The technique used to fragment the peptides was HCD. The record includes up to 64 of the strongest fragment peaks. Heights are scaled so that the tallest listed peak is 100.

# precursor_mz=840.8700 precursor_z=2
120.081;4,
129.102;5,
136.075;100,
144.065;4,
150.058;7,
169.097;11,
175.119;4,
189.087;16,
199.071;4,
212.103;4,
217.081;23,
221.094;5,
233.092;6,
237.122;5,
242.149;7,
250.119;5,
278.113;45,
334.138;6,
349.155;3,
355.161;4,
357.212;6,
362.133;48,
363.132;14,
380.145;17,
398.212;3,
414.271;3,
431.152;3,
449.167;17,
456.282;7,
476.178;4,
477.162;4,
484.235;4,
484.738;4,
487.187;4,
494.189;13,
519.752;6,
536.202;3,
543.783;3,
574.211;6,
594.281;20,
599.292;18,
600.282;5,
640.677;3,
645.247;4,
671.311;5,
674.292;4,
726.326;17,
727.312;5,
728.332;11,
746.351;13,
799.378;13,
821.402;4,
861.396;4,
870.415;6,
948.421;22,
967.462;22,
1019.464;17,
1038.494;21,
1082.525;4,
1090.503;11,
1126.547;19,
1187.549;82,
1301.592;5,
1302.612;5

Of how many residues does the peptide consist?
It contains 15 residues.

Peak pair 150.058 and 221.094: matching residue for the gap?
The residue mass of alanine (A) is 71.037, which matches the gap of 71.036.

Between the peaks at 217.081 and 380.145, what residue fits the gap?
Delta = 163.064; match: tyrosine (Y) (residue mass 163.063).

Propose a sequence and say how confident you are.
{"DTYNPAASDFHLQAM": "near certain, 99%"}

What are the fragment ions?
120.081: imm. F; 136.075: imm. Y; 150.058: y(1); 169.097: int(PA); 189.087: a(2); 199.071: b(2)-H2O; 212.103: int(NP); 217.081: b(2); 221.094: y(2); 242.149: int(LQ); 250.119: int(YN-CO); 278.113: int(YN); 349.155: y(3); 362.133: b(3)-H2O; 380.145: b(3); 476.178: b(4)-H2O; 477.162: b(4)-NH3; 494.189: b(4); 574.211: b(5)-NH3; 594.281: y(11)²⁺; 599.292: y(5); 645.247: b(6)-NH3; 746.351: y(6); 861.396: y(7); 948.421: y(8); 1019.464: y(9); 1090.503: y(10); 1187.549: y(11); 1301.592: y(12)

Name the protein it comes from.
Chromodomain-helicase-DNA-binding protein 9 (CHD9, Q3L8U1), residues 1163 to 1177.

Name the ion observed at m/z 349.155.
The peak at m/z 349.155 is assigned to y(3), which represents the last 3 residues (QAM), charge 1+.

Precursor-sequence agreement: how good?
The calculated value is m/z 840.8698, and the resulting error is +0.3 ppm.

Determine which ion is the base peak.
At m/z 136.075 the ion is imm. Y, which denotes the immonium ion of tyrosine.